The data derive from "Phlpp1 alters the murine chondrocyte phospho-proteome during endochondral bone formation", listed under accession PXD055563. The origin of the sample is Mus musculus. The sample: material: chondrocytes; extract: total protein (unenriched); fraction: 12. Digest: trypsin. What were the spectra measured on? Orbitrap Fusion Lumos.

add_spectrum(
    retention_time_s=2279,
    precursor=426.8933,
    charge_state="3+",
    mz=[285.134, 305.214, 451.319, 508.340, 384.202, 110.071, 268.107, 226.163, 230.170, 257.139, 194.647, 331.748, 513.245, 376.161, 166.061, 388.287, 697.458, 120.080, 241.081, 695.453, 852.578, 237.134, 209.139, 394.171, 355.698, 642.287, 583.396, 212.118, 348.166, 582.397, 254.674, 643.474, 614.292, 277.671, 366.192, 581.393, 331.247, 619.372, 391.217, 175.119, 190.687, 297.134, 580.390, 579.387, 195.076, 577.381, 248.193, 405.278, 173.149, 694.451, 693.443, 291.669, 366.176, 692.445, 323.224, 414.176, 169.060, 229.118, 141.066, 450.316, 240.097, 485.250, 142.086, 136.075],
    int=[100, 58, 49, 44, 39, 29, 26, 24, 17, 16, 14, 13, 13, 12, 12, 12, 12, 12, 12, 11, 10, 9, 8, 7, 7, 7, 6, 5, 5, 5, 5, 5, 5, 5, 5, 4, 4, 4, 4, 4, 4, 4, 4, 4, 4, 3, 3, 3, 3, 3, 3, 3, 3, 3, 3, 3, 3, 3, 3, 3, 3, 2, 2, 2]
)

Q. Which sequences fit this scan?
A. {"FHVEEEGK(tmtpro)": 0.99}

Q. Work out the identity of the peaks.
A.
mz,ion
285.134,b2
305.214,intact tag
451.319,y1
508.340,y2
384.202,b3
110.071,immonium H
226.163,y1 2+
257.139,a2
513.245,b4
120.080,immonium F
237.134,HV internal
209.139,HV-CO internal
642.287,b5
348.166,HVE-H2O internal
254.674,y2 2+
614.292,a5
366.192,b3-H2O
619.372,y3-H2O
366.176,HVE internal
229.118,VE internal
485.250,a4

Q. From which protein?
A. Phosphoglycerate kinase 1 (Pgk1, P09411), residues 124 to 131; the same sequence is also encoded elsewhere (other genes: 1).

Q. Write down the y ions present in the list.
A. y1 and y2.

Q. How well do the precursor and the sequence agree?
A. +0.3 ppm, based on a calculated m/z of 426.8932.